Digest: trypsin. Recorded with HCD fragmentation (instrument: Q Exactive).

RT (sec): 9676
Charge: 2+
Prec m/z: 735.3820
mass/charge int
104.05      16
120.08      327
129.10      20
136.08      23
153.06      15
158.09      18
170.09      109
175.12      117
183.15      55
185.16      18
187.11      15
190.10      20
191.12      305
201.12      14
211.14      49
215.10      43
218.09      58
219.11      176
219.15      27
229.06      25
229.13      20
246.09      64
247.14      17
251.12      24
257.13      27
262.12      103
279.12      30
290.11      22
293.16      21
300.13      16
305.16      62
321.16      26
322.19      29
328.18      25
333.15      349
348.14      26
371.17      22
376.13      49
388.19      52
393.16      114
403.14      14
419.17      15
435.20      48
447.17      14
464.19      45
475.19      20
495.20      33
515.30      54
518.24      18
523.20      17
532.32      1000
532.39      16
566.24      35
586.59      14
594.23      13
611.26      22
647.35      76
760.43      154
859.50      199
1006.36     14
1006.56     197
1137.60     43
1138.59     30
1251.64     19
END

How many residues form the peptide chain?
12 residues.

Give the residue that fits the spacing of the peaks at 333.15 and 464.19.
The gap equals 131.04 and corresponds to methionine (M), which has a residue mass of 131.04.

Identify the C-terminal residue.
Residue: arginine (R).

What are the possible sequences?
AFNMFVLDPIFR [confident]

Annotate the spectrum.
mz,ion
532.32,y4
333.15,b3
120.08,imm F
191.12,a2
859.50,y7
1006.56,y8
219.11,b2
760.43,y6
175.12,y1
393.16,internal FNM
262.12,internal FN
647.35,y5
246.09,internal NM
305.16,a3
218.09,internal NM-CO
183.15,internal PI-CO
515.30,y4-NH3
211.14,internal PI
464.19,b4
1137.60,y9
279.12,internal MF
322.19,y2
219.15,internal FV-CO
328.18,internal VLD
251.12,internal MF-CO
611.26,b5
158.09,y1-NH3
247.14,internal FV
104.05,imm M
447.17,b4-NH3
594.23,b5-NH3

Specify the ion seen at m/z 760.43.
The signal at m/z 760.43 corresponds to y6, namely the last 6 residues (LDPIFR), charge 1+.

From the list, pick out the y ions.
y1, y2, y4, y5, y6, y7, y8 and y9.

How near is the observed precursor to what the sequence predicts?
Against the calculated m/z of 735.3841, the error is -2.9 ppm.